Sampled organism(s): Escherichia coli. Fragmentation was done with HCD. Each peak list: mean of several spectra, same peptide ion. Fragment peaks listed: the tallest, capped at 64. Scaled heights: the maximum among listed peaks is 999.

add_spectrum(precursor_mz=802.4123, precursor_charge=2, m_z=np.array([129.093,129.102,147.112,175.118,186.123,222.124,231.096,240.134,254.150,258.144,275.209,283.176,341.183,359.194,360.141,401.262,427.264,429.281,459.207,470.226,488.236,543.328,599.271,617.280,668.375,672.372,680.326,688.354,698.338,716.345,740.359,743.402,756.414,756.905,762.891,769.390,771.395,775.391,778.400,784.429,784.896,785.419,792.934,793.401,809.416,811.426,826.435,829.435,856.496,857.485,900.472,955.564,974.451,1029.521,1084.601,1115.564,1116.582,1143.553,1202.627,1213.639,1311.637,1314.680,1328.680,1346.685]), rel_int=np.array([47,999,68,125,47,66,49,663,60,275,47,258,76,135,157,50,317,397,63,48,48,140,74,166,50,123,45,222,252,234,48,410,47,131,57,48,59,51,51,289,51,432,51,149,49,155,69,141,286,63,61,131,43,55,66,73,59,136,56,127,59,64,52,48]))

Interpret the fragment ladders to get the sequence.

The 2+ precursor at m/z 802.4123 corresponds to a neutral mass of 1602.810 Da.

Reading the y ions from the C-terminus, with water plus a proton (19.018) as the start:
y1 147.112: +128.094 = K
y2 275.209: +128.097 = K
y ion 775.391: +500.182 = a gap, not read here
y ion 1116.582: +341.191 = a gap, not read here
y ion 1346.685: +230.103 = perhaps E + T, or M + V (order unknown)
Gap between the last y ion and the whole peptide (MH+): 257.13 = perhaps A + W, or E + K, or R + T (order unknown)

The b series is read from the N-terminus and starts from a proton (1.007):
b2 258.144: +257.137 = perhaps E + K, or R + T (order unknown)
b3 359.194: +101.050 = T
b4 488.236: +129.042 = E
b5 617.280: +129.044 = E
b6 716.345: +99.065 = V
b7 829.435: +113.090 = L/I
b8 900.472: +71.037 = A
b9 1029.521: +129.049 = E
b10 1143.553: +114.032 = N

Between the cleavages of b 1143.553 and y 275.209, by the precursor mass: 186.06 = perhaps W, or A + D, or E + G (order unknown)

So far the sequence reads [257.137 Da]TEEVLAEN[186.06 Da]KK, with masses in place of the unread parts. I and L are not distinguished.

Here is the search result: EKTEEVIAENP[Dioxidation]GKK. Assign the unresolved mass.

Gap 257.137 -> EK (257.138)
Gap 186.06 -> P[Dioxidation]G (186.064)
Its calculated mass is 1602.810 Da, and the precursor gives 1602.810.

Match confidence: 99%
Peaks accounted for: y1 (147.11), y2 (275.21), y7 (775.39), y10 (1116.58), y12 (1346.69), b2 (258.14), b3 (359.19), b4 (488.24), b5 (617.28), b6 (716.35), b7 (829.44), b8 (900.47), b9 (1029.52), b10 (1143.55), y1-18 (129.10), y12-18 (1328.68), b2-18 (240.13), b3-18 (341.18), b4-18 (470.23), b5-18 (599.27), b6-18 (698.34), b7-18 (811.43), a6 (688.35), a10 (1115.56), p-18^2 (793.40), TEE internal (360.14), TEEV internal (459.21)